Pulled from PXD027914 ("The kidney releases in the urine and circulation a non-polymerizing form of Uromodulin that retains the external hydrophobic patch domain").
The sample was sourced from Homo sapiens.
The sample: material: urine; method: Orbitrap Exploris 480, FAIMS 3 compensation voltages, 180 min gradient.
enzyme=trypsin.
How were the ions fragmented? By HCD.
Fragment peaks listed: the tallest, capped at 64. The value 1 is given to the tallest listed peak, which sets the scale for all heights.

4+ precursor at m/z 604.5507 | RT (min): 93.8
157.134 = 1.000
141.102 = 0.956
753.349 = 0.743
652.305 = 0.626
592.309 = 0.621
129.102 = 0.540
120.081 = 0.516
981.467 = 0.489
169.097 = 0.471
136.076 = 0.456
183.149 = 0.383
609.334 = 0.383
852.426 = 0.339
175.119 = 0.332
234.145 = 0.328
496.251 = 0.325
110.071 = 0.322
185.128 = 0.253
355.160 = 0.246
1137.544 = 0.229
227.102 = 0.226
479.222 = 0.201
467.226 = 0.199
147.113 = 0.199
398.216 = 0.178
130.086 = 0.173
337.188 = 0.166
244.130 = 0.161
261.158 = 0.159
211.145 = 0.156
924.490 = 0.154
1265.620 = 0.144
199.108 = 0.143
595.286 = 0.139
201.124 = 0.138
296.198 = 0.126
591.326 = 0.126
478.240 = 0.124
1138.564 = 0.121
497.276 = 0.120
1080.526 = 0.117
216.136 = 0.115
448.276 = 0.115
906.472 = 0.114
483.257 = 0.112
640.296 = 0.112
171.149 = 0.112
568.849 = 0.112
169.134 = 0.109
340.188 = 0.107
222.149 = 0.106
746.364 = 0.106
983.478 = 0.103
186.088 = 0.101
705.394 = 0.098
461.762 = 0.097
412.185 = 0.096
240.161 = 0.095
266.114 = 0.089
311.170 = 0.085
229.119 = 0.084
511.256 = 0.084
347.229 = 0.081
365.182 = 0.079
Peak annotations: immonium Y 136.076, y1 175.119, b2 186.088, PE-CO internal 199.108, LS internal 201.124, PE internal 227.102, VE internal 229.119, b3-NH3 266.114, PVN internal 311.170, PEQ internal 355.160, b4-NH3 365.182, PEQG internal 412.185, y3 467.226, b5-H2O 478.240, b5-NH3 479.222, b5 496.251, PEQGV internal 511.256, b6-H2O 591.326, b6-NH3 592.309, y4 595.286, b6 609.334, PEQGVE internal 640.296, y5 652.305, b7-NH3 705.394, y13 2+ 746.364, y6 753.349, y7 852.426, b9-H2O 906.472, b9 924.490, y8 981.467, y9 1080.526, y10 1137.544, y11 1265.620
Candidate peptides:
1. QGPVNLLSDPEQGVEVTGQYER: 0.99
Calculated monoisotopic mass: 2414.1714 Da
Precursor error: +1.0 ppm
Share of listed intensity explained: 50%
Cleavages seen: 14 of 21
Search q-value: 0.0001
Organism: Homo sapiens
Precursor neutral mass: 2414.174 Da
Order not fixed by the main ion series: Q1-G2, P3-N5, L7-D9, P10-E11, Y20-E21